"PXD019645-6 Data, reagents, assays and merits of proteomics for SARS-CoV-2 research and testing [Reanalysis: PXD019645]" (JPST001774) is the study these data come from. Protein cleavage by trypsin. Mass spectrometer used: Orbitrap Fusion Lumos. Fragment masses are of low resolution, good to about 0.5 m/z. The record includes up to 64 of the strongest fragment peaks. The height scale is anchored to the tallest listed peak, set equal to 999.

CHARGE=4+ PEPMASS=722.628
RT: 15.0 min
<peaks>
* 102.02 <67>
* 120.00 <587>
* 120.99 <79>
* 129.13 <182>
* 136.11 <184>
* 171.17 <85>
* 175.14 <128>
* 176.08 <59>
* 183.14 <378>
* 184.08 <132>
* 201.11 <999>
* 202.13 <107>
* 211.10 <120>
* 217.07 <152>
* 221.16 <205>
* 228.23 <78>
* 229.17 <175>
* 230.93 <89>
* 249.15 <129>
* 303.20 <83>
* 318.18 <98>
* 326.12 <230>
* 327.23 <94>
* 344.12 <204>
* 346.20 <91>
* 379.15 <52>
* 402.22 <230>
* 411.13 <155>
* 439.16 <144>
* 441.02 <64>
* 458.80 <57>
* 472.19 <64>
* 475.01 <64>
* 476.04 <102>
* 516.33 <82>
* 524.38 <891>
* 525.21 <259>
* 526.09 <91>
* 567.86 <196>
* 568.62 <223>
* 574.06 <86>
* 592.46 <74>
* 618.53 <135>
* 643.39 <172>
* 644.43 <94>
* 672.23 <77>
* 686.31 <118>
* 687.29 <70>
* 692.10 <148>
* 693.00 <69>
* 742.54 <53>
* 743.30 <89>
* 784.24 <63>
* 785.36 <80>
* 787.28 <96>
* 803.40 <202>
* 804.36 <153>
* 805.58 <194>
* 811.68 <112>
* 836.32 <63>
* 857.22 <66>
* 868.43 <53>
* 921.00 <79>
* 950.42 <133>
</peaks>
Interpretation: EVDIYTVKVEDLTFTSPFC[+57.0215]LQVKR (confidence 99%)
Modifications: carbamidomethylation on C19
Theoretical neutral mass: 2886.4837 Da
Explained intensity: 52%
Backbone bonds with an ion: 11 of 23
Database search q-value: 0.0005
Fragment ions:
a1	102.02
immonium F	120.00
immonium Y	136.11
y1	175.14
a2	201.11
b2-H2O	211.10
b2	229.17
y2	303.20
b3-H2O	326.12
b3	344.12
y3	402.22
b4-H2O	439.16
b9^2 or y8^2	524.38
y9^2	567.86
y10^2	618.53
y5	643.39
y5+i	644.43
y12^2	742.54
y6-H2O	785.36
y6	803.40
b15-H2O^2	868.43
y7	950.42